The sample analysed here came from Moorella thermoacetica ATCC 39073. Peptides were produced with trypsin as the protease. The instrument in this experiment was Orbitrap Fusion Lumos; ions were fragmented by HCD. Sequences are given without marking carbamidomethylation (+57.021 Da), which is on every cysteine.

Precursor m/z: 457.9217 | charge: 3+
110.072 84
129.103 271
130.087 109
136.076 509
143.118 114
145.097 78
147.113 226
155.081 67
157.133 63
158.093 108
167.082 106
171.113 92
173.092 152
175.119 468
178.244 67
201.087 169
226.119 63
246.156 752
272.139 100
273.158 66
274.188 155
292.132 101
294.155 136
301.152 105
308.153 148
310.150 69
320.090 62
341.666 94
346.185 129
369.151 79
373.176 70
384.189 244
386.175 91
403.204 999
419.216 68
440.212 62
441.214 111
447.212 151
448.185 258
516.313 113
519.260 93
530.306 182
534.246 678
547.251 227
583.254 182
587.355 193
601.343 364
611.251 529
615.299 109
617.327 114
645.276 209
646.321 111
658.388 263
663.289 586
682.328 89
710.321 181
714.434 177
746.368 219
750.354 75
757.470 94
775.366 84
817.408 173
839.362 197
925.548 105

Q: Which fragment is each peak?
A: y1 = 175.119; y2 = 274.188; y4 = 516.313; y5 = 587.355; y6 = 658.388; y9 = 925.548; b2 = 173.092; b3 = 310.150; b4 = 447.212; b6 = 615.299; b6++ = 308.153; y1-NH3 = 158.093; b2-H2O = 155.081; a2 = 145.097; a4 = 419.216; imm(H) = 110.072

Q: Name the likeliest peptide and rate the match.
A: TAHHPAVAALEVR - firm, 99%
Probably mixed in: KGDM[Oxidation]YVEMGGNR (3+), giving b3 = 301.152; y3 = 346.185; y4 = 403.204; b4 = 448.185; y5 = 534.246; b5 = 611.251; y6 = 663.289; b6 = 710.321; b7 = 839.362